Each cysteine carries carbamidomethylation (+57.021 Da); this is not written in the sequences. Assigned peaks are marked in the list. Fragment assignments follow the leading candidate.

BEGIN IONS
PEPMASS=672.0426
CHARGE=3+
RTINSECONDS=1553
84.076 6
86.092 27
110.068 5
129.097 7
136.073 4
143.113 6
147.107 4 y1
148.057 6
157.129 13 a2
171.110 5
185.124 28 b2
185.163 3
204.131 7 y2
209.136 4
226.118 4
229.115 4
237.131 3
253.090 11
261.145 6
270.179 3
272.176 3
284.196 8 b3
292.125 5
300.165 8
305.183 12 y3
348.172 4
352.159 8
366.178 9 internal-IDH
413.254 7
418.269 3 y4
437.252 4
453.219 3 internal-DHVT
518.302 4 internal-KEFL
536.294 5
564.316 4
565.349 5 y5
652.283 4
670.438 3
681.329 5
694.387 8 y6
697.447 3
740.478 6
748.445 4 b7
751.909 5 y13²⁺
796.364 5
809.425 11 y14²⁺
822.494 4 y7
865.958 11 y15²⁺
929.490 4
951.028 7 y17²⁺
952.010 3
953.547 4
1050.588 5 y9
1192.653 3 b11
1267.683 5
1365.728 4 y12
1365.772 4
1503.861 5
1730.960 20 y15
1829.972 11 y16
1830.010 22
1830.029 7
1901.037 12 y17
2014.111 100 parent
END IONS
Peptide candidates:
* IAVIDHVTDLDKEFLTGK [99%]
Theoretical neutral mass: 2013.0783 Da
Matched intensity: 56%
Backbone bonds with an ion: 15 of 17
Neutral mass: 2013.106 Da
Order not shown by the fragments: T8-D9, L10-D11

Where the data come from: Sample from Schistosoma haematobium. Conditions of this sample: run type: fraction series; strain: Egyptian strain; extract: OFFGEL fraction, trypsin digest; fraction: 6. The digestion used trypsin. Data acquired on TripleTOF 5600.